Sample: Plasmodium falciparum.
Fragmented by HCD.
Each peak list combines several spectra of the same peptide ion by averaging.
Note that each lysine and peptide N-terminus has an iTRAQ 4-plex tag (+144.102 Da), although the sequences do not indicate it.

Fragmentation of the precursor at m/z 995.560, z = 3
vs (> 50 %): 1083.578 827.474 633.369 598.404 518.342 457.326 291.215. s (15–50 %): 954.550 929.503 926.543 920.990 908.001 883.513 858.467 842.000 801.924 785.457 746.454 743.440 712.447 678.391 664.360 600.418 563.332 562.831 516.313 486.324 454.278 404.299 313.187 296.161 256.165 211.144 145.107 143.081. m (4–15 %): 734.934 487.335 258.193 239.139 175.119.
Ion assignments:
175.119 y1
516.313 y4
743.440 y6
1083.578 y9
678.391 y10++
734.934 y11++
785.457 y12++
842.000 y13++
258.193 b1
598.404 b4
712.447 b5
827.474 b6
926.543 b7
457.326 a3
487.335 int. TIK
600.418 int. ITIK
145.107 intact tag
Candidate: INILNDVFNDITIKPNENILLDR
Match confidence: 0.99
Modified residues: only the fixed ones; Calculated monoisotopic mass: 2983.6586 Da; Bonds covered: 13 of 22; Protein match: Niemann-Pick type C1-related protein (NCR1, Q8I266); Organism: Plasmodium falciparum